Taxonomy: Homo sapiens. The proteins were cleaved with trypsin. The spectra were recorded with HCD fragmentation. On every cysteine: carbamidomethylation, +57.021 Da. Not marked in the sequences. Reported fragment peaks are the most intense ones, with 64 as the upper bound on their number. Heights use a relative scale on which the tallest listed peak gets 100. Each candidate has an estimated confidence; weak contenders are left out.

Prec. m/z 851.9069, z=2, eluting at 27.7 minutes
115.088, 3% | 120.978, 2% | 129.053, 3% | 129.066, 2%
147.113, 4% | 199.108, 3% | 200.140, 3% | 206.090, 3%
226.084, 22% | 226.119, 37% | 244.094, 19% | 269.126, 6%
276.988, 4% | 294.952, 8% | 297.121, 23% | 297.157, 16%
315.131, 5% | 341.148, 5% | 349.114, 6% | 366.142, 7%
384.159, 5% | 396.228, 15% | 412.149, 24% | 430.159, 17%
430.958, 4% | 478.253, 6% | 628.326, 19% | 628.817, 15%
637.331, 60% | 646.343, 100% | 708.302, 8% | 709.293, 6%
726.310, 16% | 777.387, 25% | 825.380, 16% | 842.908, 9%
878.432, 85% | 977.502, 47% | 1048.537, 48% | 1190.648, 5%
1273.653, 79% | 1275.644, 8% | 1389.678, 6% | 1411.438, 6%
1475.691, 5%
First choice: QN[Deamidated]ADPQAVTMPATETK 0.55; else Q[Deamidated]NADPQAVTMPATETK 0.45
The fragments leave the site open.
Taxon: Homo sapiens
Measured neutral mass: 1701.799 Da
Fragment annotation for the first candidate:
* 147.113 = y1
* 226.084 = b2-H2O
* 226.119 = internal-PQ
* 244.094 = b2
* 297.121 = b3-H2O
* 297.157 = internal-PQA
* 315.131 = b3
* 341.148 = internal-DPQ
* 396.228 = internal-PQAV
* 412.149 = b4-H2O
* 430.159 = b4
* 478.253 = y4
* 628.817 = y12-NH3^2+
* 637.331 = y12^2+
* 646.343 = y6
* 708.302 = b7-H2O
* 726.310 = b7
* 777.387 = y7
* 825.380 = b8
* 842.908 = prec-H2O^2+
* 878.432 = y8
* 977.502 = y9
* 1048.537 = y10
* 1273.653 = y12